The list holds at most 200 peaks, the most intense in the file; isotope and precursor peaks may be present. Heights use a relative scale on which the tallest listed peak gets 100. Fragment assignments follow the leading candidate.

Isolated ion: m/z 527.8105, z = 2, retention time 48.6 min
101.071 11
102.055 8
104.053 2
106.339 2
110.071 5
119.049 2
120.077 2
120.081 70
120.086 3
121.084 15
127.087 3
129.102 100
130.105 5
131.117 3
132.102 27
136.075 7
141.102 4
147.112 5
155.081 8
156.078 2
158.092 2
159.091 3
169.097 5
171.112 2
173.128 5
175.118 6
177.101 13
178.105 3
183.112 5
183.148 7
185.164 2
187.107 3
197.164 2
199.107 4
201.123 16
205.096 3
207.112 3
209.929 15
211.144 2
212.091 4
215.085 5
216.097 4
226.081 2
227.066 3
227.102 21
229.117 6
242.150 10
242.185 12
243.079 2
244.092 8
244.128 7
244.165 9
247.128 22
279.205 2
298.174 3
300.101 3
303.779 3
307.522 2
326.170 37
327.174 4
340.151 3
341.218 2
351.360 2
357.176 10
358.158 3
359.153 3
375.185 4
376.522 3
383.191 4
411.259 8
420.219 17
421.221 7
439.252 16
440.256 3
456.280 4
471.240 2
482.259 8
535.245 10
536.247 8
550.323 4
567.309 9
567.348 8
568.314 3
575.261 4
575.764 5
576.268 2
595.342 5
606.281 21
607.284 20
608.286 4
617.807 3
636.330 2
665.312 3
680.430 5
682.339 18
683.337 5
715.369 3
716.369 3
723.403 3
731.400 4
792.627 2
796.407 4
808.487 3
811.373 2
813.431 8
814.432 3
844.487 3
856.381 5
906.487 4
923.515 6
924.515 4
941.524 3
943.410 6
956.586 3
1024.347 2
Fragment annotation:
132.102: y(1)+
247.128: y(2)+
242.185: b(2)+
101.071: imm(Q)
357.176: y(3)-H2O+
102.055: imm(E)
567.348: b(5)+
813.431: y(7)+
923.515: b(8)+
229.117: y(2)-H2O+
680.430: b(6)+
375.185: y(3)+
906.487: b(8)-NH3+
924.515: b(8)+ M+1
796.407: y(7)-NH3+
550.323: b(5)-NH3+
814.432: y(7)+ M+1
941.524: y(8)+
358.158: y(3)-NH3+
808.487: b(7)+
471.240: y(4)-NH3+
Best hit: LKPEVLQDL
Estimated confidence: near certain, 99%
Chemical formula: C48H83N11O15 | Mass error: -0.5 ppm | Matched intensity: 18% | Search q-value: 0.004 | Precursor neutral mass: 1053.606 Da | Cleavage: one end was not made by the enzyme

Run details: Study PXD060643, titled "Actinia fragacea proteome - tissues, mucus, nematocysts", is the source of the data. The sample is from Actinia fragacea. The sample: extract: SDT buffer protein extract, trypsin digest. The sample was digested using trypsin. Fragment spectra were generated by HCD and measured on Q Exactive HF.